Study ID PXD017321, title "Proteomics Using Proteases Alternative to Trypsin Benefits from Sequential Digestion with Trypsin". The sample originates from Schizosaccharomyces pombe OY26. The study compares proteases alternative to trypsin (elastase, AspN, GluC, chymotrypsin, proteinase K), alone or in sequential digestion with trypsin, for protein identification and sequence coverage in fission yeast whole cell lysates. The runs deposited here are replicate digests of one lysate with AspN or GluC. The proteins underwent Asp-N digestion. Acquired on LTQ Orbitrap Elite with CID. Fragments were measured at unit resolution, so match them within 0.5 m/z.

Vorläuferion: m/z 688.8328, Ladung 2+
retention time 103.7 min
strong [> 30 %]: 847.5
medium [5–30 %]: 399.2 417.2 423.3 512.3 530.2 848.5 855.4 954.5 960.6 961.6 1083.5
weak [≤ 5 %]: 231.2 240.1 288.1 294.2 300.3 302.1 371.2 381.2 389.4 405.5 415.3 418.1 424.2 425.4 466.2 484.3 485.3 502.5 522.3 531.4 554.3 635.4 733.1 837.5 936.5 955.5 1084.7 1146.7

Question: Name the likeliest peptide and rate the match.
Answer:
  DDGEIPDLVEKF (0.99)

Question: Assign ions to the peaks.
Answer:
847.5	y7
848.5	y7 13C
417.2	b4
530.2	b5
960.6	y8
954.5	b9
1083.5	b10
423.3	y3
399.2	b4-H2O
961.6	y8 13C
512.3	b5-H2O
855.4	b8
955.5	b9 13C
522.3	y4
294.2	y2
288.1	b3
635.4	y5
531.4	b5 13C
1146.7	y10
936.5	b9-H2O
418.1	b4 13C
415.3	y7-H2O 2+
231.2	b2
837.5	b8-H2O
424.2	y3 13C

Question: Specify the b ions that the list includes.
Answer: b2, b3, b4, b5, b8, b9 and b10.

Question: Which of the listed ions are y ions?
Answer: y2, y3, y4, y5, y7, y8 and y10.

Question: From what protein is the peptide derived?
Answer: Nascent polypeptide-associated complex subunit beta (btf3, Q92371), residues 136 to 147.